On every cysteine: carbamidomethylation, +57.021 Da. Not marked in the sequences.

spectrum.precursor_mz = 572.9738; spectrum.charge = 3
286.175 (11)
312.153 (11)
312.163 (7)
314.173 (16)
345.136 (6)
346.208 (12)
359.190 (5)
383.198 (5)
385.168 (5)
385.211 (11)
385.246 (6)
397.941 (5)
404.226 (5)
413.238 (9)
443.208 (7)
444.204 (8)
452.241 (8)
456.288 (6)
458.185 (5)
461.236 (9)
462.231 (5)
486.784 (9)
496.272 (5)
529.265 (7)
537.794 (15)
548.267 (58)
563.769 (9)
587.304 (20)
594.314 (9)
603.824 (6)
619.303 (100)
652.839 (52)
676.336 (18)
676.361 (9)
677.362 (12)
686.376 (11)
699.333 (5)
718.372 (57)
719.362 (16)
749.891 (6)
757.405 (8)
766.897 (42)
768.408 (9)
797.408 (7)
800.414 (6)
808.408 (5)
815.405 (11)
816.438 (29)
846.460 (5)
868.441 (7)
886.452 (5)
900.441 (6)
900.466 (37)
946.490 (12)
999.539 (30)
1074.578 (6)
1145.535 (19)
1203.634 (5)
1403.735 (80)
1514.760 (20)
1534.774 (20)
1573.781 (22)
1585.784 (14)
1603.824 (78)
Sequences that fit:
  LAEVTEKEVVASDAQK (0.99)
Mods: none
Theoretical neutral mass: 1715.8941 Da
Matched intensity: 65%
Backbone bonds with an ion: 13 of 15
Protein: Membrane fusion protein (MFP) family protein (rsaE, A0A0H3C6E1)
Protein positions: 269-284
Taxon: Caulobacter vibrioides
Peak assignments: y6 = 619.303; y13 = 1403.735; y15 = 1603.824; y5 = 548.267; y7 = 718.372; y12++ = 652.839; y14++ = 766.897; b8 = 900.466; b9 = 999.539; y14-H2O = 1514.760; b3 = 314.173; y10++ = 537.794; y15-H2O = 1585.784; y3 = 346.208; y9 = 946.490; a3 = 286.175; y4 = 461.236; b4 = 413.238; y4-NH3 = 444.204; a4 = 385.246; y8-NH3 = 800.414; y10 = 1074.578; int. TEK = 359.190; b5-H2O = 496.272; y11 = 1203.634

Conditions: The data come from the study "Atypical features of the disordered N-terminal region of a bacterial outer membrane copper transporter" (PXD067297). Sample from Caulobacter vibrioides NA1000. Sample details: strain: NA1000; medium: PYE. Enzymatic digestion was performed using trypsin. Mass spectrometer: timsTOF Pro.